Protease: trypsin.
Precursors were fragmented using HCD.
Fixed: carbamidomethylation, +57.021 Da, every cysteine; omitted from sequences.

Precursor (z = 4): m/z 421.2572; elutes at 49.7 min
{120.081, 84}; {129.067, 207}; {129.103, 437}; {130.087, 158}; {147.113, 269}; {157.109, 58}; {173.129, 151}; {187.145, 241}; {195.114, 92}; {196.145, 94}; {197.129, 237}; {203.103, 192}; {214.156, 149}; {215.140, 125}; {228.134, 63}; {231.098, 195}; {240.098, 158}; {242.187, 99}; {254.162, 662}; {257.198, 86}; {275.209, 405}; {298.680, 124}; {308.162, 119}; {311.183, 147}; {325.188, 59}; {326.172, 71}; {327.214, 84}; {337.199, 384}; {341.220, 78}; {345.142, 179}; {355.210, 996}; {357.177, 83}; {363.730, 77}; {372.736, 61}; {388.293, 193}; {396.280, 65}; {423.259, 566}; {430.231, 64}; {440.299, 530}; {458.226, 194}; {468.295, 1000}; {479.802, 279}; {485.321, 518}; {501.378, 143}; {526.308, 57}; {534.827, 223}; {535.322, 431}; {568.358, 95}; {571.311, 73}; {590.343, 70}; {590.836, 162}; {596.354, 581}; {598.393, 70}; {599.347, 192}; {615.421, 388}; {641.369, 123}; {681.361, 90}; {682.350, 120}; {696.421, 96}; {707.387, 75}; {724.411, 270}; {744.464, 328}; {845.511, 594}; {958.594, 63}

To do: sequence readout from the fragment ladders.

The neutral mass calculated from the precursor m/z 421.2572 and charge 4+ is 1681.000 Da.

Here is the y series, read from the C-terminus and starting from water plus a proton (19.018):
y1 147.113: +128.095 = K
y2 275.209: +128.096 = K
y3 388.293: +113.084 = L/I
y4 501.378: +113.085 = L/I
y5 615.421: +114.043 = N
y6 744.464: +129.043 = E
y7 845.511: +101.047 = T
y8 958.594: +113.083 = L/I
Last y ion to MH+: 723.41 = a gap, left open

b ladder, read from the N-terminal end, beginning with a proton (1.007):
b2 254.162: +253.155 = a gap that could be P + R
b3 355.210: +101.048 = T
b4 468.295: +113.085 = L/I
b5 596.354: +128.059 = Q
b6 724.411: +128.057 = Q

That gives [253.155]TLQQLTENLLKK; these steps do not settle the rest. Leu and Ile weigh the same, so both are written L.

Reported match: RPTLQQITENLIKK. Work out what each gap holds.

RP accounts for the 253.155 gap (calc. 253.154).
Calculated mass 1680.989 Da; observed 1681.000 Da.

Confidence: near certain, 99%
Annotated peaks:
y1 147.113
y2 275.209
y3 388.293
y4 501.378
y5 615.421
y6 744.464
y6²⁺ 372.736
y7 845.511
y7²⁺ 423.259
y8 958.594
y8²⁺ 479.802
b2 254.162
b3 355.210
b4 468.295
b5 596.354
b5²⁺ 298.680
b6 724.411
y1-H2O 129.103
y1-NH3 130.087
y2-H2O 257.198
y5-NH3 598.393
y6-H2O²⁺ 363.730
y9-H2O²⁺ 534.827
y9-NH3²⁺ 535.322
y10-NH3²⁺ 599.347
b3-H2O 337.199
b6-NH3 707.387
a3 327.214
a4 440.299
a5 568.358
a6 696.421
int TL-CO 187.145
int TL-H2O 197.129
int TE-CO 203.103
int TL 215.140
int NL 228.134
int TE 231.098
int IK 242.187
int NLI 341.220
int TEN 345.142
int ENL 357.177
int ITEN 458.226